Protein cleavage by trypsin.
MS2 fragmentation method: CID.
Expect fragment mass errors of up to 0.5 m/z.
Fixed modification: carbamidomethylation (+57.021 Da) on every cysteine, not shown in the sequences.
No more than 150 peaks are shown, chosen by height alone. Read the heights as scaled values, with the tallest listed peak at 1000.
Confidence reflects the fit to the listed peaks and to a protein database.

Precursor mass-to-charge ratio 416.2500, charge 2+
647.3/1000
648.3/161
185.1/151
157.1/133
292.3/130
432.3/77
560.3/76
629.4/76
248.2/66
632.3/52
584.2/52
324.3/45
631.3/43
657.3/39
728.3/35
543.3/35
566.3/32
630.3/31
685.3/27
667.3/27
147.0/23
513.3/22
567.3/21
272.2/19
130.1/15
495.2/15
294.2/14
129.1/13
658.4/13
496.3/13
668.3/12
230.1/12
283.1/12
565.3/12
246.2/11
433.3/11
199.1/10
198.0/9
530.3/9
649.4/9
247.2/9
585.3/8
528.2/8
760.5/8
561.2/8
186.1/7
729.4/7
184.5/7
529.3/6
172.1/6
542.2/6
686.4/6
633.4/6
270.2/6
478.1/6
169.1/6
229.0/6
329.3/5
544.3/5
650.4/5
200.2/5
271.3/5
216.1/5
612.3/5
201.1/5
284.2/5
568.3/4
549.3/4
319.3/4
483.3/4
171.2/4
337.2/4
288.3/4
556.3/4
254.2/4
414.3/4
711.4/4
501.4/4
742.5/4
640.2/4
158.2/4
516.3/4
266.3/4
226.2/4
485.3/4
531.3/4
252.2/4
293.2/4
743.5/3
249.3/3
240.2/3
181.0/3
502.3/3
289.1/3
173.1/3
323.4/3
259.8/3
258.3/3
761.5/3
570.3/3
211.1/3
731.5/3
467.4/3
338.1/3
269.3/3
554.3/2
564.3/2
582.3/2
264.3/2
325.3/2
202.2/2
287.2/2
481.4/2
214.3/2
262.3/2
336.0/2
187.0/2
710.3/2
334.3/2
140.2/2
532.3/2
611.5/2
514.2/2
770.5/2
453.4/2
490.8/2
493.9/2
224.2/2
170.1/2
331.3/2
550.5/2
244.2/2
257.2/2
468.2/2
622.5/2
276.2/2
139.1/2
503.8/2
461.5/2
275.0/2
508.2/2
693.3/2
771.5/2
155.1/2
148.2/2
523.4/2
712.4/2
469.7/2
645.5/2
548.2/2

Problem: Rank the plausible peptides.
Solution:
  ALSQLATK - 0.99

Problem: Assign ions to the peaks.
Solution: 147.0 -> y1, 248.2 -> y2, 432.3 -> y4, 560.3 -> y5, 647.3 -> y6, 324.3 -> y6++, 185.1 -> b2, 513.3 -> b5, 584.2 -> b6, 685.3 -> b7, 543.3 -> y5-NH3, 629.4 -> y6-H2O, 566.3 -> b6-H2O, 667.3 -> b7-H2O, 157.1 -> a2, 657.3 -> a7, 433.3 -> y4 M+1, 514.2 -> b5 M+1, 544.3 -> y5-NH3 M+1, 561.2 -> y5 M+1, 585.3 -> b6 M+1, 648.3 -> y6 M+1, 668.3 -> b7-H2O M+1, 686.4 -> b7 M+1

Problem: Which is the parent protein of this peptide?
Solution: Malate dehydrogenase (mdh, P61973, Bdellovibrio bacteriovorus), residues 168 to 175.

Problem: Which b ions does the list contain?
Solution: b2, b5, b6 and b7.

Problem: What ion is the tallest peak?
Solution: m/z: 647.3 | Ion: y6 | Description: the last 6 residues (SQLATK), charge 1+

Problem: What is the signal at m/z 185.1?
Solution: m/z 185.1 = b2; the first 2 residues (AL), charge 1+.